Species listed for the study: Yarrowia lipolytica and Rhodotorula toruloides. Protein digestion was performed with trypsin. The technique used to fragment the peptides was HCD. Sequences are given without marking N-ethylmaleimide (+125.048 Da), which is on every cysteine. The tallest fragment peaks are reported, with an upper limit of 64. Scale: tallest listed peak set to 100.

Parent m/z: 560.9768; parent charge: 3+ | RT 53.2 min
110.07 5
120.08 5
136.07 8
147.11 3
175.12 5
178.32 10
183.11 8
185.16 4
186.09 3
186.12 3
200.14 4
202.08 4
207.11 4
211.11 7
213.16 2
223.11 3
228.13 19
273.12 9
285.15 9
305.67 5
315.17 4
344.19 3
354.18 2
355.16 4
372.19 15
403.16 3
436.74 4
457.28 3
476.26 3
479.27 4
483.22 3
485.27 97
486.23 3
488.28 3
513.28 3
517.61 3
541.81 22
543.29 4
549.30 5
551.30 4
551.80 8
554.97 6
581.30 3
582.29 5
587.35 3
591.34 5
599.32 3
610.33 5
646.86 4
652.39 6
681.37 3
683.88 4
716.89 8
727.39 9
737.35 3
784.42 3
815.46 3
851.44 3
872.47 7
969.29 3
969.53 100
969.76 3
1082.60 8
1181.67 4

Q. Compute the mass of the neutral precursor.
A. Taking the proton mass 1.00728 off the m/z and then multiplying by 3 gives 1679.909 Da.

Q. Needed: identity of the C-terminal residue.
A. Arginine (R).

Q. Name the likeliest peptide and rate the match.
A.
1. LNSGQVIPGYGHAVLR (99%)

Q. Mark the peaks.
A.
175.12,y1
652.39,y6
815.46,y7
872.47,y8
436.74,y8^2
969.53,y9
485.27,y9^2
1082.60,y10
541.81,y10^2
1181.67,y11
591.34,y11^2
683.88,y13^2
727.39,y14^2
784.42,y15^2
228.13,b2
315.17,b3
372.19,b4
599.32,b6
646.86,y12-17^2
211.11,b2-17
354.18,b4-18
355.16,b4-17
483.22,b5-17
581.30,b6-18
582.29,b6-17
200.14,a2
344.19,a4
554.97,prec-18^3
185.16,VI-28 internal
186.09,GQ internal
202.08,NS internal
213.16,VI internal
273.12,SGQ internal
285.15,GQV internal
110.07,imm H
136.07,imm Y

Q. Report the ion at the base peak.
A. m/z 969.53 corresponds to y9, i.e. the last 9 residues (PGYGHAVLR), charge 1+.